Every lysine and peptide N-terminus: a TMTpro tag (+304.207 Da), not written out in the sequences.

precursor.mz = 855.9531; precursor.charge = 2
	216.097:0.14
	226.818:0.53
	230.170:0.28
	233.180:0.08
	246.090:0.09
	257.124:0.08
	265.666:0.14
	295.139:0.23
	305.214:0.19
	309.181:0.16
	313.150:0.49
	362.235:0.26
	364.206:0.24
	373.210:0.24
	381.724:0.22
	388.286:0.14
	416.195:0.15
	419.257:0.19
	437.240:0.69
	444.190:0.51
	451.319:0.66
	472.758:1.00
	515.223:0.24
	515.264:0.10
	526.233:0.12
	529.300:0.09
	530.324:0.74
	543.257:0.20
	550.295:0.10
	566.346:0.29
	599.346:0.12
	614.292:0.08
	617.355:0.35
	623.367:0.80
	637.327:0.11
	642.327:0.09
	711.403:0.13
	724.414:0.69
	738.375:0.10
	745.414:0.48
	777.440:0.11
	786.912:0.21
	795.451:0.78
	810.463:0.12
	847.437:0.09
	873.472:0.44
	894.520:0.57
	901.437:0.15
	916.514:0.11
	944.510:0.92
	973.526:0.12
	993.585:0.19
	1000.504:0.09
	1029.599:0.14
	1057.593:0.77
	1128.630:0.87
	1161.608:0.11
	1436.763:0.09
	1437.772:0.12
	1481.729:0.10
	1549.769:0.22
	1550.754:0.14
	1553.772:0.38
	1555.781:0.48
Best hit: NMSTYVD(-h2o)YK [tentative, 40%]
Fragment matches: intact tag = 305.214, b1 = 419.257, y1 = 451.319, b2 = 550.295, b3 = 637.327, y3 = 711.403, b4 = 738.375, y4 = 810.463, parent-NH3 2+ = 847.437, b5 = 901.437, y5 = 973.526, b6 = 1000.504, y7 = 1161.608

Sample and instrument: Digestion: trypsin. The peptides were measured on Orbitrap Fusion Lumos.